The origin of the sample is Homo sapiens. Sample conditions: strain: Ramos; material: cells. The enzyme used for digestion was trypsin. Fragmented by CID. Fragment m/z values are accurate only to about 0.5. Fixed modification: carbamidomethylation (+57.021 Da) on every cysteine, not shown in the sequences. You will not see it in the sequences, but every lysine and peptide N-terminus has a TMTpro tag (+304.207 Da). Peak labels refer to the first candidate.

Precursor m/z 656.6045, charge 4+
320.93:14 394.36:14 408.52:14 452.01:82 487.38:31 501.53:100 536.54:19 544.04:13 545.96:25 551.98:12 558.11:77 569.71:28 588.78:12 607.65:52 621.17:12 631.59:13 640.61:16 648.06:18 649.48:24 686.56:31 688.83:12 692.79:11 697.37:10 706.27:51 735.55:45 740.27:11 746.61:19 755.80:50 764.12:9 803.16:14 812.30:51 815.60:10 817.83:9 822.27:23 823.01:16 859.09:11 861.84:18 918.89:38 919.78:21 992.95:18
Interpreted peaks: 501.53 (b6 2+), 452.01 (b5 2+), 558.11 (b7 2+), 607.65 (b8 2+), 706.27 (y16 2+), 812.30 (y18 2+), 755.80 (y17 2+), 918.89 (y10), 649.48 (y15 2+), 919.78 (y10 isotope), 992.95 (y21 2+), 861.84 (y9 or y19 2+), 640.61 (b3), 320.93 (b3 2+), 631.59 (y7), 621.17 (y14 2+), 588.78 (b15 3+), 692.79 (b10 2+)
Shortlist:
1. TPHFDVIVIGGGHAGTEAATAAAR - 0.99
Modifications: only the fixed ones | Formula: C109[13C]7H184N32[15N]2O35 | Calculated monoisotopic mass: 2622.3839 Da | Backbone bonds with an ion: 10 of 23 | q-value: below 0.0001 | Protein: 5-taurinomethyluridine-[tRNA] synthase subunit MTO1, mitochondrial (MTO1, Q9Y2Z2) | Location: 34-57 | Organism: Homo sapiens | Order not fixed by the main ion series: T1-H3, F4-D5, G11-A14, T16-E17, A18-R24